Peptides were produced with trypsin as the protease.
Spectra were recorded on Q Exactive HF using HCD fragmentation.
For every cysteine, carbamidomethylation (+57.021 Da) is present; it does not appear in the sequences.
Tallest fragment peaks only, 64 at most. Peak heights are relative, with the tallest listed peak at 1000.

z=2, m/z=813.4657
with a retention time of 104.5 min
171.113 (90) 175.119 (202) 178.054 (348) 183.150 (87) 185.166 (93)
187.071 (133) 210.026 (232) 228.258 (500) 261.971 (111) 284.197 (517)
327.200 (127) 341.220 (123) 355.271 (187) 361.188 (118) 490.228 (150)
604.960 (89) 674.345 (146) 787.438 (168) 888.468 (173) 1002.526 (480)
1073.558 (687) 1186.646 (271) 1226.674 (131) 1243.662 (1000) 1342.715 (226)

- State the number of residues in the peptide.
  The peptide has 16 residues.

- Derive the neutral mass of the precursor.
  Neutral mass: 1624.917 Da; formula: (m/z − 1.00728) × 2.

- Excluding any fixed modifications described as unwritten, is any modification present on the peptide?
  No modifications to list.

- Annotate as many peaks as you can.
  175.119 -> y1, 361.188 -> y3, 490.228 -> y4, 674.345 -> y6, 787.438 -> y7, 888.468 -> y8, 1002.526 -> y9, 1073.558 -> y10, 1186.646 -> y11, 1243.662 -> y12, 1342.715 -> y13, 171.113 -> b2, 284.197 -> b3, 187.071 -> internal EG, 341.220 -> internal VGLA

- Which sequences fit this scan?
  LGLVGLANTLAIEGER
Estimated confidence: high
Also possible: none